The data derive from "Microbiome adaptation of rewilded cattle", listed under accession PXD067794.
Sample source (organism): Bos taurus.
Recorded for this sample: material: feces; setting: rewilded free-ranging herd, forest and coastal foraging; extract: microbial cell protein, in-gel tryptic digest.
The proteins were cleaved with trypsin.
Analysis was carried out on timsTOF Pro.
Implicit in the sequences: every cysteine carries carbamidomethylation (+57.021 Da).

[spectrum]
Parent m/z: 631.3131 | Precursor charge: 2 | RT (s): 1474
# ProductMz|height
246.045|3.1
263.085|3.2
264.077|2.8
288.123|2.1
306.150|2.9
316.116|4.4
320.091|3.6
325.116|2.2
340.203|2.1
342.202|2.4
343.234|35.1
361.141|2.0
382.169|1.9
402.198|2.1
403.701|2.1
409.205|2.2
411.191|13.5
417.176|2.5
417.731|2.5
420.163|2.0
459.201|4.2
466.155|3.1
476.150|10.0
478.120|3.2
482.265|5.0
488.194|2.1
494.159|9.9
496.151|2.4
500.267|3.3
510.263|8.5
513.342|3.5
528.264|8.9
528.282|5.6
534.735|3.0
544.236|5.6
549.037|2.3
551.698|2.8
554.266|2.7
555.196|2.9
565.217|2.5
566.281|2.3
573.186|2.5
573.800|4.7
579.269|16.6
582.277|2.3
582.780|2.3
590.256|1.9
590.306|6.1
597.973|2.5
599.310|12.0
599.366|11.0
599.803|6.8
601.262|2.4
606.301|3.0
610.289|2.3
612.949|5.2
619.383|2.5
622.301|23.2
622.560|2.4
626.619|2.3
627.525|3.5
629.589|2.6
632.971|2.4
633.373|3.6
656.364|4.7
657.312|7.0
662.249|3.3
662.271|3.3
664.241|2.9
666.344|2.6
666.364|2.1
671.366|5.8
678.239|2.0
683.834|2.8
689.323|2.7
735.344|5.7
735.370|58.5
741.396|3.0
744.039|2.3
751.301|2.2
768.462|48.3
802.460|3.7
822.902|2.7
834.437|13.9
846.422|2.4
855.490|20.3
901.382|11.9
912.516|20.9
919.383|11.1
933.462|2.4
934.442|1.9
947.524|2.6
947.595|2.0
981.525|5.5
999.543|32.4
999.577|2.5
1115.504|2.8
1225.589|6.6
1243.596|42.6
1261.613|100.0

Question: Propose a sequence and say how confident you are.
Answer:
- DM[+15.9949]SGSPASGIPVK, probability 90%

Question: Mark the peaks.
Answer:
343.234,y3
513.342,y5
768.462,y8
855.490,y9
912.516,y10
999.543,y11
500.267,y11(2+)
573.800,y12(2+)
494.159,b5
662.249,b7
919.383,b10
1115.504,b12
981.525,y11-18
476.150,b5-18
901.382,b10-18
599.310,parent-64(2+)
622.301,parent-18(2+)
1261.613,parent